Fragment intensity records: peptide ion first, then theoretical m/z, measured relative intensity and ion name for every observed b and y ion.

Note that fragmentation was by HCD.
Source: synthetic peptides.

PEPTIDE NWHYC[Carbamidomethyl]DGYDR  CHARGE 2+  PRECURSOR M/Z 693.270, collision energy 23
m/z 175.119 | rel 10 | annotation y1
m/z 301.130 | rel 4 | annotation b2
m/z 438.188 | rel 17 | annotation b3
m/z 510.231 | rel 14 | annotation y4
m/z 543.209 | rel 100 | annotation y8(2+)
m/z 601.252 | rel 4 | annotation b4
m/z 636.249 | rel 18 | annotation y9(2+)
m/z 785.288 | rel 11 | annotation y6
m/z 876.309 | rel 8 | annotation b6
m/z 948.352 | rel 35 | annotation y7
m/z 1085.411 | rel 26 | annotation y8
m/z 1211.421 | rel 5 | annotation b9

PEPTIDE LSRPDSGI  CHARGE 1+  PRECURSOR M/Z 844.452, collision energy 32
m/z 201.123 | rel 3 | annotation b2
m/z 276.155 | rel 4 | annotation y3
m/z 357.224 | rel 56 | annotation b3
m/z 391.182 | rel 2 | annotation y4
m/z 454.277 | rel 2 | annotation b4
m/z 488.235 | rel 50 | annotation y5
m/z 569.304 | rel 100 | annotation b5
m/z 644.336 | rel 5 | annotation y6
m/z 656.336 | rel 7 | annotation b6
m/z 713.358 | rel 8 | annotation b7
m/z 731.368 | rel 95 | annotation y7

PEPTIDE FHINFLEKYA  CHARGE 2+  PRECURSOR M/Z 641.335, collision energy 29
m/z 253.118 | rel 27 | annotation y2
m/z 285.135 | rel 100 | annotation b2
m/z 381.213 | rel 12 | annotation y3
m/z 398.219 | rel 30 | annotation b3
m/z 512.262 | rel 8 | annotation b4
m/z 567.801 | rel 9 | annotation y9(2+)
m/z 596.811 | rel 22 | annotation b9(2+)
m/z 623.340 | rel 9 | annotation y5
m/z 659.330 | rel 23 | annotation b5
m/z 772.414 | rel 12 | annotation b6
m/z 884.451 | rel 26 | annotation y7
m/z 901.457 | rel 51 | annotation b7
m/z 997.535 | rel 12 | annotation y8
m/z 1029.552 | rel 12 | annotation b8

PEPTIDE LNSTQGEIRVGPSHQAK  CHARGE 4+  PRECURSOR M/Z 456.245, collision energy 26
m/z 147.113 | rel 5 | annotation y1
m/z 218.150 | rel 2 | annotation y2
m/z 228.134 | rel 23 | annotation b2
m/z 315.166 | rel 3 | annotation b3
m/z 334.180 | rel 2 | annotation y6(2+)
m/z 346.208 | rel 3 | annotation y3
m/z 362.690 | rel 2 | annotation y7(2+)
m/z 364.881 | rel 8 | annotation y10(3+)
m/z 426.902 | rel 10 | annotation y12(3+)
m/z 469.588 | rel 10 | annotation y13(3+)
m/z 483.267 | rel 3 | annotation y4
m/z 490.275 | rel 5 | annotation y9(2+)
m/z 503.271 | rel 10 | annotation y14(3+)
m/z 532.281 | rel 7 | annotation y15(3+)
m/z 535.609 | rel 2 | annotation b15(3+)
m/z 546.817 | rel 22 | annotation y10(2+)
m/z 559.289 | rel 4 | annotation b16(3+)
m/z 570.299 | rel 8 | annotation y5
m/z 611.339 | rel 9 | annotation y11(2+)
m/z 639.849 | rel 100 | annotation y12(2+)
m/z 667.352 | rel 5 | annotation y6
m/z 703.879 | rel 60 | annotation y13(2+)
m/z 724.374 | rel 3 | annotation y7
m/z 754.402 | rel 23 | annotation y14(2+)
m/z 797.918 | rel 6 | annotation y15(2+)
m/z 802.911 | rel 14 | annotation b15(2+)

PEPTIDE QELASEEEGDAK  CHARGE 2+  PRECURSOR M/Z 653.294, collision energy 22
m/z 147.113 | rel 4 | annotation y1
m/z 218.150 | rel 16 | annotation y2
m/z 258.108 | rel 33 | annotation b2
m/z 333.177 | rel 2 | annotation y3
m/z 371.193 | rel 20 | annotation b3
m/z 390.198 | rel 12 | annotation y4
m/z 432.683 | rel 1 | annotation y8(2+)
m/z 442.230 | rel 9 | annotation b4
m/z 468.201 | rel 8 | annotation y9(2+)
m/z 519.241 | rel 12 | annotation y5
m/z 524.743 | rel 17 | annotation y10(2+)
m/z 648.284 | rel 22 | annotation y6
m/z 777.326 | rel 31 | annotation y7
m/z 864.358 | rel 100 | annotation y8
m/z 916.389 | rel 1 | annotation b8
m/z 935.395 | rel 57 | annotation y9
m/z 1048.479 | rel 44 | annotation y10
m/z 1088.438 | rel 4 | annotation b10
m/z 1159.475 | rel 1 | annotation b11
m/z 1177.522 | rel 4 | annotation y11

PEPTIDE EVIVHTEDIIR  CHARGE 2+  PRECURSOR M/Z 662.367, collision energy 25
m/z 175.119 | rel 12 | annotation y1
m/z 229.118 | rel 45 | annotation b2
m/z 342.202 | rel 53 | annotation b3
m/z 401.287 | rel 22 | annotation y3
m/z 441.271 | rel 13 | annotation b4
m/z 442.235 | rel 60 | annotation y7(2+)
m/z 491.769 | rel 49 | annotation y8(2+)
m/z 516.314 | rel 5 | annotation y4
m/z 548.311 | rel 68 | annotation y9(2+)
m/z 578.330 | rel 19 | annotation b5
m/z 597.846 | rel 5 | annotation y10(2+)
m/z 645.357 | rel 14 | annotation y5
m/z 679.377 | rel 5 | annotation b6
m/z 746.404 | rel 63 | annotation y6
m/z 883.463 | rel 100 | annotation y7
m/z 923.447 | rel 12 | annotation b8
m/z 982.532 | rel 51 | annotation y8
m/z 1095.616 | rel 16 | annotation y9

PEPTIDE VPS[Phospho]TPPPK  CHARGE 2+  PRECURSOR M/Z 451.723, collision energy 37
m/z 147.113 | rel 21 | annotation y1
m/z 197.128 | rel 10 | annotation b2
m/z 219.639 | rel 10 | annotation y4(2+)
m/z 244.166 | rel 41 | annotation y2
m/z 341.218 | rel 59 | annotation y3
m/z 402.189 | rel 49 | annotation y7(2+)
m/z 438.271 | rel 100 | annotation y4
m/z 465.174 | rel 6 | annotation b4
m/z 539.319 | rel 9 | annotation y5
m/z 562.227 | rel 3 | annotation b5

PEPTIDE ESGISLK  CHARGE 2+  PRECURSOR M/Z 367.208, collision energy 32
m/z 147.113 | rel 71 | annotation y1
m/z 217.082 | rel 1 | annotation b2
m/z 260.197 | rel 26 | annotation y2
m/z 302.687 | rel 3 | annotation y6(2+)
m/z 347.229 | rel 100 | annotation y3
m/z 460.313 | rel 15 | annotation y4
m/z 517.334 | rel 48 | annotation y5
m/z 604.366 | rel 14 | annotation y6

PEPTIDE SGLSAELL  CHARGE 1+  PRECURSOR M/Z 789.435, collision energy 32
m/z 132.102 | rel 19 | annotation y1
m/z 245.186 | rel 34 | annotation y2
m/z 258.145 | rel 50 | annotation b3
m/z 345.177 | rel 45 | annotation b4
m/z 416.214 | rel 36 | annotation b5
m/z 545.257 | rel 100 | annotation b6
m/z 658.341 | rel 31 | annotation b7

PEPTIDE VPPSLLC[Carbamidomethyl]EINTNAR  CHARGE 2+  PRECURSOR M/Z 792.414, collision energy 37
m/z 175.119 | rel 19 | annotation y1
m/z 197.128 | rel 26 | annotation b2
m/z 246.156 | rel 11 | annotation y2
m/z 294.181 | rel 3 | annotation b3
m/z 360.199 | rel 6 | annotation y3
m/z 381.213 | rel 2 | annotation b4
m/z 461.247 | rel 9 | annotation y4
m/z 489.227 | rel 2 | annotation y8(2+)
m/z 494.297 | rel 2 | annotation b5
m/z 545.769 | rel 1 | annotation y9(2+)
m/z 575.290 | rel 19 | annotation y5
m/z 607.381 | rel 1 | annotation b6
m/z 688.374 | rel 31 | annotation y6
m/z 694.354 | rel 16 | annotation y12(2+)
m/z 742.880 | rel 75 | annotation y13(2+)
m/z 817.416 | rel 24 | annotation y7
m/z 977.447 | rel 69 | annotation y8
m/z 1090.531 | rel 49 | annotation y9
m/z 1203.615 | rel 20 | annotation y10
m/z 1290.647 | rel 27 | annotation y11
m/z 1387.700 | rel 100 | annotation y12
m/z 1484.753 | rel 2 | annotation y13

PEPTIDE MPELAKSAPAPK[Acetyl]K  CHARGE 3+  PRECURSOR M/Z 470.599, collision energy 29
m/z 147.113 | rel 14 | annotation y1
m/z 207.639 | rel 1 | annotation y3(2+)
m/z 229.101 | rel 4 | annotation b2
m/z 291.684 | rel 48 | annotation y5(2+)
m/z 317.218 | rel 7 | annotation y2
m/z 327.203 | rel 4 | annotation y6(2+)
m/z 358.143 | rel 7 | annotation b3
m/z 379.199 | rel 1 | annotation b7(2+)
m/z 414.271 | rel 76 | annotation y3
m/z 414.718 | rel 2 | annotation b8(2+)
m/z 434.766 | rel 6 | annotation y8(2+)
m/z 471.227 | rel 3 | annotation b4
m/z 485.308 | rel 14 | annotation y4
m/z 526.827 | rel 22 | annotation y10(2+)
m/z 542.264 | rel 6 | annotation b5
m/z 582.361 | rel 65 | annotation y5
m/z 591.348 | rel 32 | annotation y11(2+)
m/z 639.874 | rel 100 | annotation y12(2+)
m/z 653.398 | rel 9 | annotation y6
m/z 670.359 | rel 5 | annotation b6
m/z 740.430 | rel 23 | annotation y7
m/z 828.428 | rel 4 | annotation b8
m/z 868.525 | rel 10 | annotation y8
m/z 939.562 | rel 5 | annotation y9
m/z 1052.646 | rel 5 | annotation y10
m/z 1181.689 | rel 1 | annotation y11

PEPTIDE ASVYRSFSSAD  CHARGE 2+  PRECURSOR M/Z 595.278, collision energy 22
m/z 134.045 | rel 61 | annotation y1
m/z 159.076 | rel 54 | annotation b2
m/z 205.082 | rel 100 | annotation y2
m/z 292.114 | rel 43 | annotation y3
m/z 379.146 | rel 39 | annotation y4
m/z 449.725 | rel 16 | annotation b8(2+)
m/z 493.241 | rel 25 | annotation b9(2+)
m/z 516.243 | rel 43 | annotation y9(2+)
m/z 526.214 | rel 14 | annotation y5
m/z 528.759 | rel 72 | annotation b10(2+)
m/z 613.246 | rel 18 | annotation y6
m/z 769.348 | rel 35 | annotation y7
m/z 811.410 | rel 61 | annotation b7
m/z 898.442 | rel 41 | annotation b8
m/z 932.411 | rel 71 | annotation y8
m/z 985.474 | rel 78 | annotation b9
m/z 1056.511 | rel 28 | annotation b10

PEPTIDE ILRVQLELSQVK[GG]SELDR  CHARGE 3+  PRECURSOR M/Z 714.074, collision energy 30
m/z 175.119 | rel 27 | annotation y1
m/z 227.175 | rel 4 | annotation b2
m/z 290.146 | rel 11 | annotation y2
m/z 305.705 | rel 5 | annotation b5(2+)
m/z 362.247 | rel 6 | annotation b6(2+)
m/z 383.277 | rel 6 | annotation b3
m/z 403.230 | rel 14 | annotation y3
m/z 426.769 | rel 24 | annotation b7(2+)
m/z 431.225 | rel 24 | annotation y6(2+)
m/z 480.759 | rel 25 | annotation y7(2+)
m/z 482.345 | rel 3 | annotation b4
m/z 483.311 | rel 19 | annotation b8(2+)
m/z 526.827 | rel 13 | annotation b9(2+)
m/z 532.273 | rel 19 | annotation y4
m/z 544.788 | rel 7 | annotation y8(2+)
m/z 588.304 | rel 15 | annotation y9(2+)
m/z 590.856 | rel 8 | annotation b10(2+)
m/z 610.404 | rel 18 | annotation b5
m/z 619.305 | rel 100 | annotation y5
m/z 640.390 | rel 6 | annotation b11(2+)
m/z 644.846 | rel 6 | annotation y10(2+)
m/z 723.488 | rel 21 | annotation b6
m/z 761.459 | rel 6 | annotation b12(2+)
m/z 852.530 | rel 77 | annotation b7
m/z 861.442 | rel 97 | annotation y6
m/z 957.524 | rel 4 | annotation y15(2+)
m/z 960.511 | rel 48 | annotation y7
m/z 965.614 | rel 35 | annotation b8
m/z 1014.066 | rel 6 | annotation y16(2+)
m/z 1052.646 | rel 26 | annotation b9
m/z 1088.569 | rel 18 | annotation y8
m/z 1175.601 | rel 19 | annotation y9
m/z 1180.705 | rel 28 | annotation b10
m/z 1279.773 | rel 17 | annotation b11
m/z 1288.686 | rel 7 | annotation y10